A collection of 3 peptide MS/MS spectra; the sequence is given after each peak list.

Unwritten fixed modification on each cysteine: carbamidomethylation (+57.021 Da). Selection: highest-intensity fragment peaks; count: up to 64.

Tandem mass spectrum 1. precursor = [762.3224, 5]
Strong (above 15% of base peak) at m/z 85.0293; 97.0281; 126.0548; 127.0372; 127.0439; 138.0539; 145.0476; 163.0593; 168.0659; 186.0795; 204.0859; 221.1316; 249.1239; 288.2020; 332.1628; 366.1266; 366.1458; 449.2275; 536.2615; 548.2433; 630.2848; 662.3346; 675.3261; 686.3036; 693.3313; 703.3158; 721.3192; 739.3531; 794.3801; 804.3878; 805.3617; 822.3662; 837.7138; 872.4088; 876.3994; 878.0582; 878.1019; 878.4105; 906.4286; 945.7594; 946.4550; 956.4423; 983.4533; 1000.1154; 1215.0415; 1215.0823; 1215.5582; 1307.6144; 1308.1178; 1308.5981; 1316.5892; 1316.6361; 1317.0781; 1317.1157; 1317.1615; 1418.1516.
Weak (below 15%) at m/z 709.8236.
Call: FTFTSHTPGEHQICLHSN[+1378.4757]STK, probability 0.90
Monoisotopic mass: 3806.5987 Da
Mass error: -6.1 ppm
Protein: Transmembrane emp24 domain-containing protein 9 (TMED9, Q9BVK6)
Taxon: Homo sapiens
Peak assignments: y4 449.2275, y5 536.2615, y8 946.4550, y14++ 804.3878, b2 249.1239, b6 721.3192, b7 822.3662, y11-NH3 1307.6144, b6-H2O 703.3158, a2 221.1316, a6 693.3313, HexNAc fragment oxonium 138.0539, HexNAc-2H2O oxonium 168.0659, HexNAc-H2O oxonium 186.0795, HexNAc oxonium 204.0859, HexHexNAc oxonium 366.1458, Y1+++ 878.0582, Y2+++ 945.7594, Y0++ 1215.0823, Y1++ 1316.5892, Y2++ 1418.1516

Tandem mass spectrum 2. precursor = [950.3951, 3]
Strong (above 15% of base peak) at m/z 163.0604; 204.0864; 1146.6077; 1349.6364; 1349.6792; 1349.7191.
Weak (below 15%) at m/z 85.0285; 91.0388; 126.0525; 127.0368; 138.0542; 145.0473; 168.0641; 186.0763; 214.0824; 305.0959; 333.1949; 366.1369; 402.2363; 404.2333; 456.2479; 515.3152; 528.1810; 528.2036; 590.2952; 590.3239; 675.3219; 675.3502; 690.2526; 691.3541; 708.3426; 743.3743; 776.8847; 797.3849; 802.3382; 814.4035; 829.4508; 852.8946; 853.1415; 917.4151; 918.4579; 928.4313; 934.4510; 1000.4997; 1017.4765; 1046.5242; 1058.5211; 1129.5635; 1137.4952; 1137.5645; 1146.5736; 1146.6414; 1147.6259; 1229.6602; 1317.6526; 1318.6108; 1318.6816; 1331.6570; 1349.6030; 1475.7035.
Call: VIN[+1702.5813]ETWAWK, probability 0.90
Monoisotopic mass: 2848.1683 Da
Mass error: -1.7 ppm
Protein: Hypoxia up-regulated protein 1 (HYOU1, Q9Y4L1)
Taxon: Homo sapiens
Peak assignments: y2 333.1949, y3 404.2333, y5 691.3541, y7 934.4510, b4 456.2479, b6 743.3743, b7 814.4035, b8 1000.4997, y7-NH3 917.4151, b7-NH3 797.3849, HexNAc fragment oxonium 138.0542, HexNAc-2H2O oxonium 168.0641, HexNAc-H2O oxonium 186.0763, HexNAc oxonium 204.0864, HexHexNAc oxonium 366.1369, Y1++ 675.3502, Y2++ 776.8847, Y0 1146.6077, Y1 1349.6792

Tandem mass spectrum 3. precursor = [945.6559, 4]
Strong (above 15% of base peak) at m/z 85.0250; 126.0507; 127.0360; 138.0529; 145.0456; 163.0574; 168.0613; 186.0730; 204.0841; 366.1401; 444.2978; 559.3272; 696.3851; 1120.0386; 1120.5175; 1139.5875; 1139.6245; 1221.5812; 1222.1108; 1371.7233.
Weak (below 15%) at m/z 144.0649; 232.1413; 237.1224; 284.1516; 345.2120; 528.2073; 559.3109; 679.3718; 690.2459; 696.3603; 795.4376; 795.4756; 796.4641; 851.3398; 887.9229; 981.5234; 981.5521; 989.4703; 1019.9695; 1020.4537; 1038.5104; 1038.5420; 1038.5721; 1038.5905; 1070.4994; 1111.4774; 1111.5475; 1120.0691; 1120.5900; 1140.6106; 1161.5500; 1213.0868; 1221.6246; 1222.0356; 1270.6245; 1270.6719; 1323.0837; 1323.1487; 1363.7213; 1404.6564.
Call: VTTYCNETMTGWVHDVLGR plus an N-glycan near 1541 Da; its composition is open, probability 0.90
Peak assignments: y2 232.1413, y4 444.2978, y5 559.3272, y6 696.3851, y7 795.4376, y8 981.5234, y9 1038.5420, y10 1139.5875, y11 1270.6245, y17++ 1019.9695, y18++ 1070.4994, b7-NH3 851.3398, HexNAc fragment oxonium 138.0529, HexNAc fragment oxonium 144.0649, HexNAc-H2O oxonium 186.0730, HexNAc oxonium 204.0841, HexHexNAc oxonium 366.1401, Y0++ 1120.0386, Y1++ 1221.5812, Y2++ 1323.0837

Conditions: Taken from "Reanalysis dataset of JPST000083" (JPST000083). Species sampled: Homo sapiens. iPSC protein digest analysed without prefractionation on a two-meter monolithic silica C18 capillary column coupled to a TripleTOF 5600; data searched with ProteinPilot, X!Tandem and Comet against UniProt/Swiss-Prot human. enzyme=trypsin. The instrument in this experiment was TripleTOF 5600.